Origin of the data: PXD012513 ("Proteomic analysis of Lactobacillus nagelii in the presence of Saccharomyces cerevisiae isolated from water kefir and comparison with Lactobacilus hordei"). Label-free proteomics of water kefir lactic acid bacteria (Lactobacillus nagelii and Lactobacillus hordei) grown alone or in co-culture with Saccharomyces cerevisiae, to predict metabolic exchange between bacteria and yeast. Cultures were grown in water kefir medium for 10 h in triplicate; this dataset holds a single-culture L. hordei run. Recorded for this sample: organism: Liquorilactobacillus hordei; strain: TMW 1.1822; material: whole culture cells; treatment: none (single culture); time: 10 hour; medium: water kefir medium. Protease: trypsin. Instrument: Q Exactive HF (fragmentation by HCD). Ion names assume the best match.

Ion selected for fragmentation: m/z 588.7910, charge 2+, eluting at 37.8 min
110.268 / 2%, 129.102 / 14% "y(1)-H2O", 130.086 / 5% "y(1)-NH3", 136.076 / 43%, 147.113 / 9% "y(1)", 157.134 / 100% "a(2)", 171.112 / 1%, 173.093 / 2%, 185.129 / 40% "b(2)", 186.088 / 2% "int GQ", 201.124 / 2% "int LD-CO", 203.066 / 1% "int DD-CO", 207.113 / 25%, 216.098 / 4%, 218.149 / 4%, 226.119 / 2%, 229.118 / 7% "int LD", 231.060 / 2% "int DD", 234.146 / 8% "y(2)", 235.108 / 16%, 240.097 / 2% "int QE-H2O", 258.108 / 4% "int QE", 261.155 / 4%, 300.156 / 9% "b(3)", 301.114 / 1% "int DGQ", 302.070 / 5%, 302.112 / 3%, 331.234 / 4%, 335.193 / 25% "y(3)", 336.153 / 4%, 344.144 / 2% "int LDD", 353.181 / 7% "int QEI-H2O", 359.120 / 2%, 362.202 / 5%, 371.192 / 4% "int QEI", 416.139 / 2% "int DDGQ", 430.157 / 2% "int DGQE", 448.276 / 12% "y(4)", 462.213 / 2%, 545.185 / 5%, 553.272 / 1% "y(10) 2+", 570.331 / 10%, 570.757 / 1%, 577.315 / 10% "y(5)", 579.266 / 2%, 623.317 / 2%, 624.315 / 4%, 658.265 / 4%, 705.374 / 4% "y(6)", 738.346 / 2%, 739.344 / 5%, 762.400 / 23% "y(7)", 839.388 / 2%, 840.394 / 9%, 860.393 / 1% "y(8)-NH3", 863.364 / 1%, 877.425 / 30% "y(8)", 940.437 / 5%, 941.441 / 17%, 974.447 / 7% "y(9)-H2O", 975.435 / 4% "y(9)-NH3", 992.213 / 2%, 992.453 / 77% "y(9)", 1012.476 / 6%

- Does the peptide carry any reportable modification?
  No reportable modification.

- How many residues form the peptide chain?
  Length: 11 residues.

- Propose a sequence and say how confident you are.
  ALDDGQEITSK - 99%

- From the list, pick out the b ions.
  b2 and b3.